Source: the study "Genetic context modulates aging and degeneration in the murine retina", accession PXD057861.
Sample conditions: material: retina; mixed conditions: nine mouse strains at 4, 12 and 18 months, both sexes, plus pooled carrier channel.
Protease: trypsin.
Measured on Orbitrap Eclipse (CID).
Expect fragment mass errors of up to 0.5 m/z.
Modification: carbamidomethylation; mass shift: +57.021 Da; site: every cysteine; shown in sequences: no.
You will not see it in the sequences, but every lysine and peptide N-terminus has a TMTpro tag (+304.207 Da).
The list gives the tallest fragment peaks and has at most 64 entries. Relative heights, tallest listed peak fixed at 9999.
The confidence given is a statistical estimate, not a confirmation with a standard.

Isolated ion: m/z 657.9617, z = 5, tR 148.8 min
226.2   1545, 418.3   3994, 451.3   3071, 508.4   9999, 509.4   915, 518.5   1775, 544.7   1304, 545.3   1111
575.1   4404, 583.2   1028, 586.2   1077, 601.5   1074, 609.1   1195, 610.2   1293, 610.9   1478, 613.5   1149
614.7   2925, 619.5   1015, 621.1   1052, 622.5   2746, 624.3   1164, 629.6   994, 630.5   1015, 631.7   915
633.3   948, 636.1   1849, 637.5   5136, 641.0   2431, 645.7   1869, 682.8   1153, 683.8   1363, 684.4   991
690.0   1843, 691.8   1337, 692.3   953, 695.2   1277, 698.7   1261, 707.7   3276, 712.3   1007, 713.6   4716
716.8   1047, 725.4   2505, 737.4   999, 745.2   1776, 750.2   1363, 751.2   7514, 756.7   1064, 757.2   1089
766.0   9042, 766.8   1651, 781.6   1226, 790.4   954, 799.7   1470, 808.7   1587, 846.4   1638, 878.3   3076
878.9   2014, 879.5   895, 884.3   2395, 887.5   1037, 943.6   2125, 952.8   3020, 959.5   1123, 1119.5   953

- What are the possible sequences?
  1. IPVTDEEQTNVPYIYAIGDILEGK: 99%

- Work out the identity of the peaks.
  - b1, 418.3
- y1, 451.3
- y2, 508.4
- y2+i, 509.4
- y7(2+), 518.5
- y8(2+), 575.1
- b3, 614.7
- y3, 637.5
- b11(2+), 766.0
- y13(2+), 878.3
- b14(2+), 952.8
- b6, 959.5

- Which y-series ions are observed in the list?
  y1, y2, y3, y7, y8 and y13.